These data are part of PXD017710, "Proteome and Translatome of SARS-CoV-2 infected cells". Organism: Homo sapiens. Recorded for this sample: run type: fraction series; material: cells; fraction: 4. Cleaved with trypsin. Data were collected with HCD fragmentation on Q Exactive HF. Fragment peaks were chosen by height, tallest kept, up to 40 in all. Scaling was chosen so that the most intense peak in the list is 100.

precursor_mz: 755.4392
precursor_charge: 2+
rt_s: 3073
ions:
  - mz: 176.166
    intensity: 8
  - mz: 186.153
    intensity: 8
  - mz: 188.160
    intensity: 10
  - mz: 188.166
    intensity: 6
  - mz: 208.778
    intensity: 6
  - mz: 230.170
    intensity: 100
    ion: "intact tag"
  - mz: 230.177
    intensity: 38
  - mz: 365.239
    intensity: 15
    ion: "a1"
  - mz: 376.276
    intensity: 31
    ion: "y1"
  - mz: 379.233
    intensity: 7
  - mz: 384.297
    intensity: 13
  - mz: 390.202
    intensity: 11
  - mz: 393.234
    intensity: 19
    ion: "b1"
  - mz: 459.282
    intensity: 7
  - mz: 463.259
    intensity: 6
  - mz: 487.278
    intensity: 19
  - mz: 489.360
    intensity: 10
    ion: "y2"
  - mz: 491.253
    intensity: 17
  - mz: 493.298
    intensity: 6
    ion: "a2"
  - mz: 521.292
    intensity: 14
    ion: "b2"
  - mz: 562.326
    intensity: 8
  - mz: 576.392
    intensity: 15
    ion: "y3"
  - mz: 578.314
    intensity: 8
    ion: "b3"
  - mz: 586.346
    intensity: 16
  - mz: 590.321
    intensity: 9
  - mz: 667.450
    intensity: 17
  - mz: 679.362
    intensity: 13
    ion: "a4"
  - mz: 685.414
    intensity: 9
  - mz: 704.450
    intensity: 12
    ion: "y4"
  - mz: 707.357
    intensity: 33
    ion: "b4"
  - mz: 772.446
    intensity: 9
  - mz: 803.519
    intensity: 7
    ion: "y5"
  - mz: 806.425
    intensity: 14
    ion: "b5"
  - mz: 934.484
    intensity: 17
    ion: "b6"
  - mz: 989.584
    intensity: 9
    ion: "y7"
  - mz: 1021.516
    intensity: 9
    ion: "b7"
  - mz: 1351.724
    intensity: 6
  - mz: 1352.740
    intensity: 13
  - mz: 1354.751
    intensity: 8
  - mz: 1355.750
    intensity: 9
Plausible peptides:
1. (+229.16)-YQGEVQSLK(+229.16), probability 99%
Elemental formula: C62[13C]8H114N14[15N]2O20
Calculated monoisotopic mass: 1508.8604 Da
Explained intensity: 56%
Backbone bonds with an ion: 8 of 8
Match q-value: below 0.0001
From protein: E3 ubiquitin-protein ligase RNF170 (RNF170, Q96K19)
Organism: Homo sapiens
Precursor neutral mass: 1508.864 Da